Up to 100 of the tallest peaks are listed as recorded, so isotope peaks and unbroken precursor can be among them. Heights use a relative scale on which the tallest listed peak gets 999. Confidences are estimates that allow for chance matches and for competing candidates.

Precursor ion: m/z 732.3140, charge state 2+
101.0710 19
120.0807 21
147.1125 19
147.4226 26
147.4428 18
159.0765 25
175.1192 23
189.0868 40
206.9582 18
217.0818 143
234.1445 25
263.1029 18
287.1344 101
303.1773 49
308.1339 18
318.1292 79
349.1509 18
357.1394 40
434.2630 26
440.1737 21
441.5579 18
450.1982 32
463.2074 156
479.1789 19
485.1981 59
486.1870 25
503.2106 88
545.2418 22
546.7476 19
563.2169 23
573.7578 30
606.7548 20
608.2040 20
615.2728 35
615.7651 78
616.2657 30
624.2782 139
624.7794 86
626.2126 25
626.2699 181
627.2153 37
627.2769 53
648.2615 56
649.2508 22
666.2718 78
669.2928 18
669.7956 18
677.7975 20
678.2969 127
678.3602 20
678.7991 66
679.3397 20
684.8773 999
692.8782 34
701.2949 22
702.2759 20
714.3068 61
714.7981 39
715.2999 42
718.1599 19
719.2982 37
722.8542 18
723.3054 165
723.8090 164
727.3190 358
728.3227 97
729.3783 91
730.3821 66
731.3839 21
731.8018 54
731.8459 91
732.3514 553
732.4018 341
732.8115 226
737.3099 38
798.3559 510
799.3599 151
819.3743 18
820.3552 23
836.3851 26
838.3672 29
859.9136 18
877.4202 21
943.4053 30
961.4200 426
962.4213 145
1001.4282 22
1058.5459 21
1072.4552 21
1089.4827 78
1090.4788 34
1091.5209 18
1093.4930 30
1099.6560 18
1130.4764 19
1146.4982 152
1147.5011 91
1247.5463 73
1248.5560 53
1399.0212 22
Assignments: {"175.12": "y1 +R", "303.18": "y2 +Q", "463.21": "y3 +C(cam)", "626.27": "y4 +Y", "727.32": "y5 +T", "798.36": "y6 +A", "961.42": "y7 +Y", "1089.48": "y8 +Q", "545.24": "y8++", "1146.50": "y9 +G", "573.76": "y9++", "1247.55": "y10 +T", "624.28": "y10++", "217.08": "b2 +SE", "318.13": "b3 +T", "503.21": "b5 +GQ", "666.27": "b6 +Y", "737.31": "b7 +A", "1001.43": "b9 +TY", "943.41": "y7-H2O", "1072.46": "y8-NH3", "615.27": "y10-H2O++", "615.77": "y10-NH3++", "357.14": "b4-H2O", "485.20": "b5-H2O", "486.19": "b5-NH3", "648.26": "b6-H2O", "649.25": "b6-NH3", "719.30": "b7-H2O", "189.09": "a2", "723.31": "precursor-H2O++", "159.08": "internal TG", "287.13": "internal TGQ", "349.15": "internal GQY", "450.20": "internal TGQY", "101.07": "Q immonium", "616.27": "y10-NH3++ isotope", "624.78": "y10++ isotope", "627.28": "y4 isotope", "723.81": "precursor-H2O++ isotope", "728.32": "y5 isotope", "799.36": "y6 isotope", "962.42": "y7 isotope", "1090.48": "y8 isotope", "1147.50": "y9 isotope", "1248.56": "y10 isotope"}
Suggested sequence: SETGQYATYC(cam)QR
Conf.: very high
Modifications: carbamidomethylation on C10; Formula: C60H90N18O23S; Monoisotopic mass: 1462.6147 Da; Precursor mass error: -0.9 ppm; Bonds covered: 10 of 11; Precursor neutral mass: 1462.613 Da; Order not fixed by the main ion series: S1-E2

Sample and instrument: Tandem mass spectra were obtained by HCD. No biological sample was used; the peptides were synthesised.